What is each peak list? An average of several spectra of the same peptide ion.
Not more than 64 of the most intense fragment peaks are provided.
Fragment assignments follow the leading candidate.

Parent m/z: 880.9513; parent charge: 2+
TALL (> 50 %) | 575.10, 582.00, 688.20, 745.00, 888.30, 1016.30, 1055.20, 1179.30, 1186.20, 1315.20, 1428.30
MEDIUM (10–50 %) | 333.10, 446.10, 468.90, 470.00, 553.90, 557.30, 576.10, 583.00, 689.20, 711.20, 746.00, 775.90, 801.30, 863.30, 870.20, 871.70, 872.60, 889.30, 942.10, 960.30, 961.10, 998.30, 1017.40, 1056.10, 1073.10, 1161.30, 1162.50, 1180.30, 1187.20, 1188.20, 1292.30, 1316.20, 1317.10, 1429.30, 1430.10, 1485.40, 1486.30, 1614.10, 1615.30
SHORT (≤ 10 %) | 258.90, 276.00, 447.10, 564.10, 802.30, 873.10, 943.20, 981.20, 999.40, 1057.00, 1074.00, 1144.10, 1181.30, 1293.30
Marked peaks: y2-NH3 258.90, y2 276.00, y3 333.10, y4 446.10, y4 M+1 447.10, b4 468.90, b4 M+1 470.00, a5 553.90, b5-H2O 564.10, y5 575.10, y5 M+1 576.10, b5 582.00, b5 M+1 583.00, y6 688.20, y6 M+1 689.20, y12(2+) 711.20, b6 745.00, b6 M+1 746.00, y13(2+) 775.90, y7 801.30, y7 M+1 802.30, y8-H2O 870.20, prec-H2O(2+) 871.70, b7 873.10, y8 888.30, y8 M+1 889.30, b8-H2O 942.10, b8 960.30, y9-H2O 998.30, y9 1016.30, y9 M+1 1017.40, b9-H2O 1055.20, b9-H2O M+1 1056.10, b9 1073.10, b9 M+1 1074.00, y10-H2O 1161.30, y10 1179.30, y10 M+1 1180.30, b10 1186.20, b10 M+1 1187.20, y11 1292.30, y11 M+1 1293.30, b11 1315.20, b11 M+1 1316.20, b12 1428.30, b12 M+1 1429.30, b13 1485.40, b13 M+1 1486.30
Plausible peptides:
1. Q[Gln->pyro-Glu]VEELYQSLLELGEK [99%]
Modified residues: cyclisation to pyroglutamate on Q1
Monoisotopic mass: 1759.8880 Da
Share of listed intensity explained: 90%
Backbone bonds with an ion: 12 of 14
Species: Rattus norvegicus

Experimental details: The biological material was derived from Rattus norvegicus. Spectra were acquired by CID fragmentation. Fragments were measured at unit resolution, so match them within 0.5 m/z.